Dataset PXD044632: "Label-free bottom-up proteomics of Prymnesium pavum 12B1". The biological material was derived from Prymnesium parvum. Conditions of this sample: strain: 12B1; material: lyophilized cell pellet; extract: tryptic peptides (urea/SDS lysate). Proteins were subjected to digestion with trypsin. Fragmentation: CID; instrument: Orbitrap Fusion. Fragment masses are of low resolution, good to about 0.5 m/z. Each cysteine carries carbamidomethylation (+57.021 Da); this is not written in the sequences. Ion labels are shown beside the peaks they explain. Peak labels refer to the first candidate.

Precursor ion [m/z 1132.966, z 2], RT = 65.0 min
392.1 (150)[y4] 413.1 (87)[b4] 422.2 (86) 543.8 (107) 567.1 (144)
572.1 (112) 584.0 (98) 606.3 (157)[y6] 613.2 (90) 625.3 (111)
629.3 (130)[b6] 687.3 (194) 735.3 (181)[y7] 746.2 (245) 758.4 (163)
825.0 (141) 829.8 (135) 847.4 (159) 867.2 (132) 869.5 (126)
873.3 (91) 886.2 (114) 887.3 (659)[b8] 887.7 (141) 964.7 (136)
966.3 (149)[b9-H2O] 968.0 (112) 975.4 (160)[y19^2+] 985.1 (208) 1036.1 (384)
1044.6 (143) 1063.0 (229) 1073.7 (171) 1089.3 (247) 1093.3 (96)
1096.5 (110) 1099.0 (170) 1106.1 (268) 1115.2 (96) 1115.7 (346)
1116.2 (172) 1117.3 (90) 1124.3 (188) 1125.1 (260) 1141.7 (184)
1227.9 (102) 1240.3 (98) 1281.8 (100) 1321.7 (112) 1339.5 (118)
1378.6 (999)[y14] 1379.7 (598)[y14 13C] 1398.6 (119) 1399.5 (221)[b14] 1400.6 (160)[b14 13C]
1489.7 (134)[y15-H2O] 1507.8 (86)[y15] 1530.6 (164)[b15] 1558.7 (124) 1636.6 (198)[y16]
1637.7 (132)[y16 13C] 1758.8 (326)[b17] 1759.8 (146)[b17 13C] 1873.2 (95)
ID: AEDPTDEEPSGGDVMEVDGTSK (firm)
Chemical formula: C90H141N23O43S
Calculated mass: 2263.9274 Da